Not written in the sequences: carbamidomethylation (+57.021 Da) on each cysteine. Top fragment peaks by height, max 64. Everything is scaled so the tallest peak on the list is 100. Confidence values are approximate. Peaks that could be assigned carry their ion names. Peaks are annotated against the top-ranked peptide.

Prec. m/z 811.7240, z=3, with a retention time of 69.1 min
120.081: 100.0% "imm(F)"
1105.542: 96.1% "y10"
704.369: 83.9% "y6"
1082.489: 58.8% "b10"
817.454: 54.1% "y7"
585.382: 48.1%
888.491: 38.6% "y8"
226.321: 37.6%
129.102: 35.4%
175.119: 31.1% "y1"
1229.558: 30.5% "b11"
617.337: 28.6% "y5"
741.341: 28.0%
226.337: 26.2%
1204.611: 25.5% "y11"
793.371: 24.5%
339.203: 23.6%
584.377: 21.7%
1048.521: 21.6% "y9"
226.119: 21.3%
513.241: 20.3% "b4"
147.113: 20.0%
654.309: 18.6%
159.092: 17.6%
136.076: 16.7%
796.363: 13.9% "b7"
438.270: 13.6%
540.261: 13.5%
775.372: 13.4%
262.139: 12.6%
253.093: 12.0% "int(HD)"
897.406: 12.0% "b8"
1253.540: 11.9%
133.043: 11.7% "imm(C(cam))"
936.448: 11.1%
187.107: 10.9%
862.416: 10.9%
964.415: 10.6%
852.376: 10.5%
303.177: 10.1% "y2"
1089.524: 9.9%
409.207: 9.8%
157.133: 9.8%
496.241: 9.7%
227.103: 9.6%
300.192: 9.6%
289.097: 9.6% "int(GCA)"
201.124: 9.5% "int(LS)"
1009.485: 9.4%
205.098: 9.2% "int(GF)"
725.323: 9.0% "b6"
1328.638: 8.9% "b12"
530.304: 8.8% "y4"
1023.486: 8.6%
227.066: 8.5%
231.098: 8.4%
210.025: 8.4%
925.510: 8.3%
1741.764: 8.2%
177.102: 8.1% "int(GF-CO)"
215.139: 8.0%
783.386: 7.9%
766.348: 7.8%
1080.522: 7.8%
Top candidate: FLHDPDATQGFVGCALSSNIQR (confident)
Modifications: only the fixed ones; Theoretical neutral mass: 2432.1543 Da; Precursor mass error: -1.7 ppm; Share of listed intensity explained: 54%; Bonds covered: 15 of 21; From protein: Methanethiol oxidase (Selenbp1, Q8VIF7); Protein positions: 255-276; Organism: Rattus norvegicus; Observed mass: 2432.150 Da; Order not fixed by the main ion series: F1-D4, P5-D6, Q9-G10, N19-I20
Further peaks fit a co-eluting peptide: MTVAHMWFDNQIHEADTTEDQSGTSFDK, 4+, precursor 811.10. Ions: y1 147.11, y2 262.14, y3 409.21, y4 496.24, b5 540.26, y6 654.31, y7 741.34

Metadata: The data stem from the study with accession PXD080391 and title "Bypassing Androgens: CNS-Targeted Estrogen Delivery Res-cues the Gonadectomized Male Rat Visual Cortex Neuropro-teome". The sample under study is from Rattus norvegicus. Sample conditions: strain: Brown Norway; material: visual cortex; treatment: orchiectomy. For digestion, trypsin was used. Measurements were performed with Orbitrap Exploris 480 as the instrument.